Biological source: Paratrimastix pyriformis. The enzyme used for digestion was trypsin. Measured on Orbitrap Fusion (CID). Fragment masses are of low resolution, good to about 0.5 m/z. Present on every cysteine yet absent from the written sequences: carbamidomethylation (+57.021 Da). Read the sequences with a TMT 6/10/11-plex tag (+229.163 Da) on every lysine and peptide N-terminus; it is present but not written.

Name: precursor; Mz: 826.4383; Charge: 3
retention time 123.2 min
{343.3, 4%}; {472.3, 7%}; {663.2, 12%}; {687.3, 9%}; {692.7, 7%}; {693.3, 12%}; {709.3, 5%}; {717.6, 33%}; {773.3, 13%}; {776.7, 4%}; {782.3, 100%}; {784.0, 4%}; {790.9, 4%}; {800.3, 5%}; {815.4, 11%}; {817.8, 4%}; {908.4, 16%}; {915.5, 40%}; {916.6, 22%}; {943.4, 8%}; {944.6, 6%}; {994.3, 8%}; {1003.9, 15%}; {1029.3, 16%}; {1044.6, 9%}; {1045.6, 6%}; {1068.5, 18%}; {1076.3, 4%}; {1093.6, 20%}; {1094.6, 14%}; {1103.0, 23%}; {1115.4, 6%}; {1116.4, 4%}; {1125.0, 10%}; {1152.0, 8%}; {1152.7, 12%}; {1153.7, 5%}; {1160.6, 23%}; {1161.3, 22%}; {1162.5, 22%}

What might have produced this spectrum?
- LESQLDEAIRPFGENGAFVR	99%

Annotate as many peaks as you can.
  663.2 y6
  1093.6 y10
  717.6 y13++
  782.3 y14++
  1003.9 y18++
  1068.5 y19++
  343.3 b1
  472.3 b2
  687.3 b4
  915.5 b6
  1044.6 b7
  1115.4 b8
  693.3 b10++
  815.4 b12++
  908.4 b14++
  1029.3 b17++
  1103.0 b18++
  1152.0 b19++
  916.6 b6 isotope
  1045.6 b7 isotope
  1094.6 y10 isotope
  1116.4 b8 isotope

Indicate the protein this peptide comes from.
Cell division cycle protein 123 (PAPYR_4889, A0ABQ8UIP7), residues 66 to 85.